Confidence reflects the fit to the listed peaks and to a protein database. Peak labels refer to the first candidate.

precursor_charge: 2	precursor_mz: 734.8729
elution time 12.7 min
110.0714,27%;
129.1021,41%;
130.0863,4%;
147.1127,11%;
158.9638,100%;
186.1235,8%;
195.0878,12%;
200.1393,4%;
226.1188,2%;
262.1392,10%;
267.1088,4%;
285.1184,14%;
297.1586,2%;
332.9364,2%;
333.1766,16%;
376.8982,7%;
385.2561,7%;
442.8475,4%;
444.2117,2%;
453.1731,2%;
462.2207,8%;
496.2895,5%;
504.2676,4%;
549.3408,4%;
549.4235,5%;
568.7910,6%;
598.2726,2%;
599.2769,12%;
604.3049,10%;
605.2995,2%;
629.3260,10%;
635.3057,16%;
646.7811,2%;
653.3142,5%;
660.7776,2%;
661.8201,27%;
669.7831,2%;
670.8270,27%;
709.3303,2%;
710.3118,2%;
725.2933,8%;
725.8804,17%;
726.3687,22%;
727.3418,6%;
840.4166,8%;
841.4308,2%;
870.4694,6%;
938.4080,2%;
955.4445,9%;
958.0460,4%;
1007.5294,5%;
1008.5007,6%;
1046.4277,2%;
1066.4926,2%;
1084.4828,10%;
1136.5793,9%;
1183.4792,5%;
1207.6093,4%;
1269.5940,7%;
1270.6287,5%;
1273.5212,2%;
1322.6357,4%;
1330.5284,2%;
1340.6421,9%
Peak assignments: y1+ +K at 147.1127 | y2+ +D at 262.1392 | y3+ +A at 333.1766 | y4+ +E at 462.2207 | y5+ +H at 599.2769 | y6+ +Q at 727.3418 | y7+ +I at 840.4166 | y8+ +D at 955.4445 | y9+ +E at 1084.4828 | y11+ +GK at 1269.5940 | y11++ at 635.3057 | y12+ +A at 1340.6421 | y12++ at 670.8270 | b2+ +KA at 200.1393 | b4+ +GK at 385.2561 | b6+ +ED at 629.3260 | b8+ +IQ at 870.4694 | b9+ +H at 1007.5294 | b9++ at 504.2676 | b10+ +E at 1136.5793 | b10++ at 568.7910 | b11+ +A at 1207.6093 | b11++ at 604.3049 | b12+ +D at 1322.6357 | b12++ at 661.8201 | y1-H2O+ at 129.1021 | y1-NH3+ at 130.0863 | y4-H2O+ at 444.2117 | y6-H2O+ at 709.3303 | y6-NH3+ at 710.3118 | y8-NH3+ at 938.4080 | y9-H2O+ at 1066.4926 | b5-H2O+ at 496.2895 | b12-NH3++ at 653.3142 | prec-NH3++ at 726.3687 | int(GK) at 186.1235 | int(HE) at 267.1088 | int(HEAD) at 453.1731 | Imm-H at 110.0714
ID: KAGKEDIQHEADK, confident, 99%
Modifications: none
Molecular formula: C61H101N19O23
Calculated monoisotopic mass: 1467.7318 Da
Precursor mass error: -0.4 ppm
Backbone bonds with an ion: 11 of 12
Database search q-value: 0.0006

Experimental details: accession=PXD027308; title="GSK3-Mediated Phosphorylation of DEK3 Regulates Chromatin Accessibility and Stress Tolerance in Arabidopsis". Species sampled: Arabidopsis thaliana. The digesting enzyme was trypsin. Run on Q Exactive, fragmented with HCD.